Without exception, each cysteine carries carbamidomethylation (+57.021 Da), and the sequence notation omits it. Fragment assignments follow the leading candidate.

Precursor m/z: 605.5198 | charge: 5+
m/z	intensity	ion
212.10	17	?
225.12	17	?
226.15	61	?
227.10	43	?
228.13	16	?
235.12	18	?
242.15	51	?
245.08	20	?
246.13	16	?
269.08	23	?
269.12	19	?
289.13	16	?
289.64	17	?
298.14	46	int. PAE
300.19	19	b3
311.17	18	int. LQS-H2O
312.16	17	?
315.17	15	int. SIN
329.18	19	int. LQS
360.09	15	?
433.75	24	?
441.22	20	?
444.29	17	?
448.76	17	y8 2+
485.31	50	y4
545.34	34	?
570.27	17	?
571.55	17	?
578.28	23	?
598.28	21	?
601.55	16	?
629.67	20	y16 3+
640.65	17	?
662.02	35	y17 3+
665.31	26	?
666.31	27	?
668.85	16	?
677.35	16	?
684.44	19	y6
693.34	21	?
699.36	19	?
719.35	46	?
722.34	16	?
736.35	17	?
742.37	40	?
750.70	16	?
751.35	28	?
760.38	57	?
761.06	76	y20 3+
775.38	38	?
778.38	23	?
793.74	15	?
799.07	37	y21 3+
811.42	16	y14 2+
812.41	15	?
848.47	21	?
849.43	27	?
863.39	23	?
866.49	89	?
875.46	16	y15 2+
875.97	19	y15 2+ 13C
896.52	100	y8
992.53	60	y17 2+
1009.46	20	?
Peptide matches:
  SVLQSINPAEPHKECPNPKPDKAPLQK selected as M+1 (55%)
  SVLQSIN(deam)PAEPHKECPNPKPDKAPLQK (25%)
  SVLQ(deam)SINPAEPHKECPNPKPDKAPLQK (10%)
Protein: Semaphorin-7A (SEMA7A, O75326); Observed mass: 3022.563 Da (M+1 peak)

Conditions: Organism(s): Homo sapiens. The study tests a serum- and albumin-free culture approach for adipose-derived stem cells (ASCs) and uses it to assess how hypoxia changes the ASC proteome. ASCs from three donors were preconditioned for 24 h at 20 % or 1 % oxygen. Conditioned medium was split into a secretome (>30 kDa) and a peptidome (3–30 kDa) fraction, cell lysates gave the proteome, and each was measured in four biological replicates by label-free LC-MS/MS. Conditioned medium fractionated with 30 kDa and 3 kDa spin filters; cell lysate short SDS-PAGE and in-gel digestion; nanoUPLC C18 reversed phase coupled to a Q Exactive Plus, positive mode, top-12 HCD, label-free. Sample details: strain: primary adipose-derived stem cells; medium: StemPro E8 serum- and albumin-free medium; time: 24 h preconditioning; method: nanoUPLC C18 reversed phase, Q Exactive Plus, positive mode, label-free. Peptides were produced with trypsin as the protease. Tandem mass spectra were obtained by HCD.